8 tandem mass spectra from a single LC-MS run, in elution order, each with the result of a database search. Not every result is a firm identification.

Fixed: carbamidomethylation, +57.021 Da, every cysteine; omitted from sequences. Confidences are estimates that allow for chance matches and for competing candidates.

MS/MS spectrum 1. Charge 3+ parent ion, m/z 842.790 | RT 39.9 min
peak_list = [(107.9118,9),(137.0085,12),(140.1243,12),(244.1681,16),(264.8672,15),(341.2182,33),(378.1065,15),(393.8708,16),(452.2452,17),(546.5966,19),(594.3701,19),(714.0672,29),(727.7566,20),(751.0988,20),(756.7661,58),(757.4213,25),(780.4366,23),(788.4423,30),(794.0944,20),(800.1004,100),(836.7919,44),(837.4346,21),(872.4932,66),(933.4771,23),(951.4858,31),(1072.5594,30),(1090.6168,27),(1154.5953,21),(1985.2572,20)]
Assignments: {"244.1681": "y(2)", "341.2182": "y(3)", "594.3701": "y(5)", "756.7661": "y(22)^3", "788.4423": "y(15)^2", "836.7919": "precursor-H2O^3", "872.4932": "y(17)^2", "933.4771": "b(9)-H2O", "951.4858": "b(9)", "1090.6168": "y(21)-NH3^2", "1154.5953": "y(11)-NH3"}
ID: EEAPSLRPAPPPISGGGYRPRPPK
P(correct): 0.60
Next best: something else (0.40)

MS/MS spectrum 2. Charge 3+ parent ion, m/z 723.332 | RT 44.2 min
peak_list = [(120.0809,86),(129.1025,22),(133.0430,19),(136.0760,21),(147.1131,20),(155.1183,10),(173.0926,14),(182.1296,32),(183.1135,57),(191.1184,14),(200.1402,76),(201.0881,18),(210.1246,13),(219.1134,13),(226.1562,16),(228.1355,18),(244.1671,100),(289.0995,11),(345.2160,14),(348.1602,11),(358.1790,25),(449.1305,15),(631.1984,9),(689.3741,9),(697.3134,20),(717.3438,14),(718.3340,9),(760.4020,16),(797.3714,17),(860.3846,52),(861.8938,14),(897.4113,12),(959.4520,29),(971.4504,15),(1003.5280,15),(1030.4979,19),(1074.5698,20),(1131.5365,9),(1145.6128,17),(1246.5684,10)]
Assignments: {"120.0809": "Imm-F", "129.1025": "y(1)-H2O", "133.0430": "Imm-C(cam)", "147.1131": "y(1)", "173.0926": "int AE-CO", "191.1184": "int FA-CO", "200.1402": "a(2)", "201.0881": "int AE", "210.1246": "b(2)-H2O", "219.1134": "int FA", "226.1562": "y(2)-H2O", "228.1355": "b(2)", "244.1671": "y(2)", "289.0995": "int CQ", "345.2160": "y(3)", "348.1602": "int FAE", "358.1790": "b(3)-NH3", "449.1305": "int CCQ", "689.3741": "y(6)", "717.3438": "y(13)^2", "760.4020": "y(7)", "797.3714": "y(14)^2", "861.8938": "y(15)^2", "897.4113": "y(16)^2", "1003.5280": "y(9)", "1074.5698": "y(10)", "1145.6128": "y(11)"}
ID: QVFAECCQAADKAACLTPK
P(correct): 0.99
Next best: none found
Cleavages seen: 13 of 18
Organism: Zalophus californianus

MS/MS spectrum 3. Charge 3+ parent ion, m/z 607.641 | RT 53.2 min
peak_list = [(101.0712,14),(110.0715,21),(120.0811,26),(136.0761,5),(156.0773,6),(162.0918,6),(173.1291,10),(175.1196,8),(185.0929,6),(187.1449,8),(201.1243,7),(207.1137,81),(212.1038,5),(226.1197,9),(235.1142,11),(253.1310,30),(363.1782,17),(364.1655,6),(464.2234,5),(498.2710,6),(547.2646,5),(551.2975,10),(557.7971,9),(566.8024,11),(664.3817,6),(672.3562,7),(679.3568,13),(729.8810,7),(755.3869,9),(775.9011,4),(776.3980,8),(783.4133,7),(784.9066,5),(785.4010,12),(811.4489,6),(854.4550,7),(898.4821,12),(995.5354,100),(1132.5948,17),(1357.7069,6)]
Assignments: {"101.0712": "Imm-Q", "110.0715": "Imm-H", "120.0811": "Imm-F", "175.1196": "y(1)", "185.0929": "int PS", "207.1137": "a(2)", "226.1197": "int PQ", "363.1782": "int PQH", "498.2710": "y(8)^2", "547.2646": "int PQHPS", "551.2975": "y(4)", "557.7971": "y(9)-H2O^2", "566.8024": "y(9)^2", "664.3817": "y(5)", "679.3568": "y(11)^2", "729.8810": "y(12)^2", "784.9066": "y(13)-H2O^2", "785.4010": "y(13)-NH3^2", "811.4489": "y(6)", "898.4821": "y(7)", "995.5354": "y(8)", "1132.5948": "y(9)", "1357.7069": "y(11)"}
ID: SFQTPQHPSFLFQTR
P(correct): 0.99
Next best: none found
Cleavages seen: 9 of 14
Organism: Zalophus californianus

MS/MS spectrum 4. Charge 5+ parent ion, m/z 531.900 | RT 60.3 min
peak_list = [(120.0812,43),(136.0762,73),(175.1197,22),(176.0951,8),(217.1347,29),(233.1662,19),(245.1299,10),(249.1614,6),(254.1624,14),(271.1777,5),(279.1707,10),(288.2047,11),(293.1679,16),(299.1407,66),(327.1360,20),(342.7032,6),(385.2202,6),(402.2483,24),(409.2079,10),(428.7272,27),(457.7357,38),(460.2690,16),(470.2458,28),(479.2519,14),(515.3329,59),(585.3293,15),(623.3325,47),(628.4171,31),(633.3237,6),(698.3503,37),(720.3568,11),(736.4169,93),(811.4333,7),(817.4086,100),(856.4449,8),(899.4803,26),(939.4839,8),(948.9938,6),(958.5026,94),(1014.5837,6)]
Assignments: {"120.0812": "Imm-F", "175.1197": "y(1)", "233.1662": "a(2)", "271.1777": "y(2)-NH3", "288.2047": "y(2)", "385.2202": "y(3)-NH3", "402.2483": "y(3)", "515.3329": "y(4)", "585.3293": "int PRPPH", "628.4171": "y(5)", "948.9938": "b(17)-H2O^2", "958.5026": "b(8)"}
ID: FLSIERPDPRPPHVGDTLILNLR
P(correct): 0.90
Next best: none found
Cleavages seen: 6 of 22
Organism: Zalophus californianus

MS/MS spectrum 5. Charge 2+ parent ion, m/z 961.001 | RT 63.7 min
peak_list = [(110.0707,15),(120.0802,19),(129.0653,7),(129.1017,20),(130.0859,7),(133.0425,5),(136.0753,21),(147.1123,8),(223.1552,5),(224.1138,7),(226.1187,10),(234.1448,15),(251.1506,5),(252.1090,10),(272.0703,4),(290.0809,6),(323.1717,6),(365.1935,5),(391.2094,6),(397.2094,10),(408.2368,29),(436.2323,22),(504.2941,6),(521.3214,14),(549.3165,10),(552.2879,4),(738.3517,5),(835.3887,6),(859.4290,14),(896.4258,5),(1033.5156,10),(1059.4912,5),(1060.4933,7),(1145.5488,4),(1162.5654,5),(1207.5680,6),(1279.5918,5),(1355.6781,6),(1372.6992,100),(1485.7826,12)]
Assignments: {"110.0707": "Imm-H", "120.0802": "Imm-F", "136.0753": "Imm-Y", "223.1552": "int HL-CO", "224.1138": "int NH-CO", "251.1506": "int HL", "252.1090": "int NH", "365.1935": "int LNH", "408.2368": "a(4)", "436.2323": "b(4)", "521.3214": "a(5)", "549.3165": "b(5)", "1033.5156": "y(8)", "1162.5654": "y(9)", "1355.6781": "y(11)-NH3", "1372.6992": "y(11)", "1485.7826": "y(12)"}
ID: ALNHLPLEYNFALYSR
P(correct): 0.90
Next best: none found
Cleavages seen: 4 of 15
Organism: Zalophus californianus

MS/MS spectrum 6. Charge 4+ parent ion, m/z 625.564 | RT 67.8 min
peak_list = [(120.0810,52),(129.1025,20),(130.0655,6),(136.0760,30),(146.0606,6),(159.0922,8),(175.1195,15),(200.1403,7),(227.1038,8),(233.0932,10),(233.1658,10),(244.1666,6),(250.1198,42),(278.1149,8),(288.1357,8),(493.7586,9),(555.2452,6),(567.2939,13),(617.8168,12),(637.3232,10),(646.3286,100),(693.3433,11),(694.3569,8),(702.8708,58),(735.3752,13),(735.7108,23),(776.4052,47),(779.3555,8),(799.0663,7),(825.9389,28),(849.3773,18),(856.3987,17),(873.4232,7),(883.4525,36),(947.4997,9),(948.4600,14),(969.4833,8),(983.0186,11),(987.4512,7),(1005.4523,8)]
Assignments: {"120.0810": "Imm-F", "136.0760": "Imm-Y", "175.1195": "y(1)", "200.1403": "int AK", "250.1198": "a(2)", "278.1149": "b(2)", "493.7586": "y(7)^2", "567.2939": "y(8)^2", "617.8168": "y(9)^2", "637.3232": "y(10)-H2O^2", "646.3286": "y(10)^2", "694.3569": "y(11)-NH3^2", "702.8708": "y(11)^2", "776.4052": "y(12)^2", "825.9389": "y(13)^2", "849.3773": "b(7)", "856.3987": "y(6)-NH3", "873.4232": "y(6)", "883.4525": "y(14)^2", "947.4997": "y(15)^2", "969.4833": "y(7)-NH3", "983.0186": "y(16)^2"}
ID: NYQEAKDVFLGTFLYEYSRR
P(correct): 0.99
Next best: none found
Cleavages seen: 13 of 19
Organism: Zalophus californianus

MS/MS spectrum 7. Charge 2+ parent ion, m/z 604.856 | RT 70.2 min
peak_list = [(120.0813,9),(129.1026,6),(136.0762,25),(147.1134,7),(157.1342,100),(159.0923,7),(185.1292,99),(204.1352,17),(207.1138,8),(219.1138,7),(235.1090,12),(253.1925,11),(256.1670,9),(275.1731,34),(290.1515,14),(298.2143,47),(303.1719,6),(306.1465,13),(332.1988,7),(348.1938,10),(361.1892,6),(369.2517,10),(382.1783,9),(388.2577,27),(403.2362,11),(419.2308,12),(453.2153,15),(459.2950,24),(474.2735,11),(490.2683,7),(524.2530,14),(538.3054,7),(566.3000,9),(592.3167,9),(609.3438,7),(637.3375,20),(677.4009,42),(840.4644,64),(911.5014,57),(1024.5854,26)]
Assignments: {"120.0813": "Imm-F", "129.1026": "y(1)-H2O", "136.0762": "Imm-Y", "147.1134": "y(1)", "157.1342": "a(2)", "185.1292": "b(2)", "204.1352": "y(2)", "207.1138": "int AY-CO", "219.1138": "int AF", "235.1090": "int AY", "256.1670": "int ALA", "275.1731": "y(3)", "290.1515": "int AFA", "298.2143": "b(3)", "306.1465": "int AYA", "332.1988": "int FAL", "348.1938": "int LAY", "369.2517": "b(4)", "382.1783": "int YAF", "388.2577": "y(4)", "403.2362": "int AFAL", "419.2308": "int LAYA", "453.2153": "int AYAF", "459.2950": "y(5)", "677.4009": "y(7)", "840.4644": "y(8)", "911.5014": "y(9)", "1024.5854": "y(10)"}
ID: ALLAYAFALAGK
P(correct): 0.99
Next best: none found
Cleavages seen: 9 of 11
Organism: Zalophus californianus

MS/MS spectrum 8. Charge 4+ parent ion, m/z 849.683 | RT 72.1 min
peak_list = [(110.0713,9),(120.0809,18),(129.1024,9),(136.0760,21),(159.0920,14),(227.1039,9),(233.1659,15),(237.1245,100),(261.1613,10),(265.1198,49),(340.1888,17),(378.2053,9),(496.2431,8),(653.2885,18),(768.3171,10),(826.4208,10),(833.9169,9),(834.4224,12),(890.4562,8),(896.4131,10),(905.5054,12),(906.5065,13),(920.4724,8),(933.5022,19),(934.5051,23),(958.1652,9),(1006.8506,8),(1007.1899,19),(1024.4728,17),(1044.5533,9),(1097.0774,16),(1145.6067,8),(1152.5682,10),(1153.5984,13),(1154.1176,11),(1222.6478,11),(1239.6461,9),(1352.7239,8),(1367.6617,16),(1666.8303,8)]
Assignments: {"110.0713": "Imm-H", "120.0809": "Imm-F", "136.0760": "Imm-Y", "159.0920": "Imm-W", "233.1659": "int IF-CO", "237.1245": "a(2)", "261.1613": "int IF", "265.1198": "b(2)", "378.2053": "b(3)", "653.2885": "y(5)", "768.3171": "y(6)", "833.9169": "y(13)^2", "834.4224": "y(13)^2 iso1", "890.4562": "y(14)^2", "896.4131": "y(7)", "1006.8506": "y(25)^3", "1007.1899": "y(25)^3 iso1", "1024.4728": "y(8)", "1044.5533": "y(26)^3", "1097.0774": "y(18)^2", "1152.5682": "y(9)", "1367.6617": "y(11)", "1666.8303": "y(13)"}
ID: TYIFIDEAHITQALIWLSQKQKDNGCFR
P(correct): 0.90
Next best: none found
Cleavages seen: 11 of 27
Organism: Zalophus californianus

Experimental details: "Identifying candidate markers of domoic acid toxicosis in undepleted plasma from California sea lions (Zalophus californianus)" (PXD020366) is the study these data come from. The sample was obtained from Zalophus californianus. Cleavage enzyme: trypsin. The instrument was Orbitrap Fusion Lumos.